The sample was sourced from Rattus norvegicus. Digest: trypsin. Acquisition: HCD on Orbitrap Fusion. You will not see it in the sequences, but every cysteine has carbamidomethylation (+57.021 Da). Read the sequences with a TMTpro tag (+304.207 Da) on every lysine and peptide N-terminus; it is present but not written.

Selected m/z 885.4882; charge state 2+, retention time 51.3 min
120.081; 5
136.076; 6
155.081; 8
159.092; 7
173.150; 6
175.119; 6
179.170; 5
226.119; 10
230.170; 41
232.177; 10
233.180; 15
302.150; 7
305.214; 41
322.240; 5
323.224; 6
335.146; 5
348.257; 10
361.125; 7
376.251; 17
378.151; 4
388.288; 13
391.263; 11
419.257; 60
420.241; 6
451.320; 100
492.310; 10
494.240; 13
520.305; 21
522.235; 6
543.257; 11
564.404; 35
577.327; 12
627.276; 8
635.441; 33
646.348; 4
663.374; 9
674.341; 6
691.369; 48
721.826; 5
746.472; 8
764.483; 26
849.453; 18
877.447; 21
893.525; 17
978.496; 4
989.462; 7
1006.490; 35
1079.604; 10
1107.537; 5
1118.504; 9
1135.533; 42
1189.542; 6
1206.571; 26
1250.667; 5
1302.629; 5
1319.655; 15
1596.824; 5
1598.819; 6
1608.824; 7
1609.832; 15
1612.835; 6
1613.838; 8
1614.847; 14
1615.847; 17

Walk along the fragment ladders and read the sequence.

The precursor at m/z 885.4882, charge 2+, has a neutral mass of 1768.962 Da.

With water plus a proton (19.018) as the starting point, the y ladder from the C-terminus reads:
y1 451.320: +432.302 = K(+304.21)
y2 564.404: +113.084 = L/I
y3 635.441: +71.037 = A
y4 764.483: +129.042 = E
y5 893.525: +129.042 = E
y6 1079.604: +186.079 = W
y8 1250.667: +171.063 = tentatively G + N, order unknown
Subtracting the last y ion from MH+: 519.30 = tentatively N + T, or Q + S, after taking off the terminal +304.21, order unknown

We read the b series from the N-terminus, starting from a proton (1.007):
b1 419.257: +418.250 = N with the terminal +304.21
b2 520.305: +101.048 = T
b3 577.327: +57.022 = G
b4 691.369: +114.042 = N
b5 877.447: +186.078 = W
b6 1006.490: +129.043 = E
b7 1135.533: +129.043 = E
b8 1206.571: +71.038 = A
b9 1319.655: +113.084 = L/I
Step from the last b ion to MH+ less water: 432.30 = K(+304.21)

The peptide assignment is NTGNWEEALK, for which the calculated mass is 1768.960 Da. Caveat: nothing in these steps tells L from I.

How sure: near certain, 99%
Peak assignments: immonium W = 159.092, cleaved tag = 305.214, a1+ = 391.263, b1+ = 419.257, y1+ = 451.320, a2+ = 492.310, b2+ = 520.305, y2+ = 564.404, b3+ = 577.327, y3+ = 635.441, a4+ = 663.374, b4-NH3+ = 674.341, b4+ = 691.369, y4-H2O+ = 746.472, y4+ = 764.483, a5+ = 849.453, b5+ = 877.447, y5+ = 893.525, a6+ = 978.496, b6-NH3+ = 989.462, b6+ = 1006.490, y6+ = 1079.604, a7+ = 1107.537, b7-NH3+ = 1118.504, b7+ = 1135.533, b8-NH3+ = 1189.542, b8+ = 1206.571, y8+ = 1250.667, b9-NH3+ = 1302.629, b9+ = 1319.655